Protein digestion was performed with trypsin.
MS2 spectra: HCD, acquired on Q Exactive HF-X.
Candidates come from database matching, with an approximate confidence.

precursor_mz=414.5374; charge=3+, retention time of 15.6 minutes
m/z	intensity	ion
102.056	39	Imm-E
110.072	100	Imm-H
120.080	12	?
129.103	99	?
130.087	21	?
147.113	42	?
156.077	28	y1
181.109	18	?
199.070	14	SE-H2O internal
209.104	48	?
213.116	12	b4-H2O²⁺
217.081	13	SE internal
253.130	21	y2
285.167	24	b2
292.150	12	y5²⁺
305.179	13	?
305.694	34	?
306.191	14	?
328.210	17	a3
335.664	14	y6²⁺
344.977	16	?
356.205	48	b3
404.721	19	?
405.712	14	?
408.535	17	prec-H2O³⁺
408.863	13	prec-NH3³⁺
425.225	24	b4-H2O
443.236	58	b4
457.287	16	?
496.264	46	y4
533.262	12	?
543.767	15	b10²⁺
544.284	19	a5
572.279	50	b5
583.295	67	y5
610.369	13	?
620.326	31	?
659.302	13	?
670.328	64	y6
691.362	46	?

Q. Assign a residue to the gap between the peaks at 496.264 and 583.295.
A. The distance between the peaks is 87.031, which fits the residue mass of serine (S), 87.032.

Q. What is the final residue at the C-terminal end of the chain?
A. Histidine (H)

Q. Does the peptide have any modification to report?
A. No modification to report.

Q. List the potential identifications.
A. RQASESSSRPH
Conf.: 99%
Lower-ranked matches: none found

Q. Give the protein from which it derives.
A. Uridine-cytidine kinase 2 (Uck2, Q99PM9), residues 251 to 261.

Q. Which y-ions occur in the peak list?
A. y1, y2, y4, y5 and y6.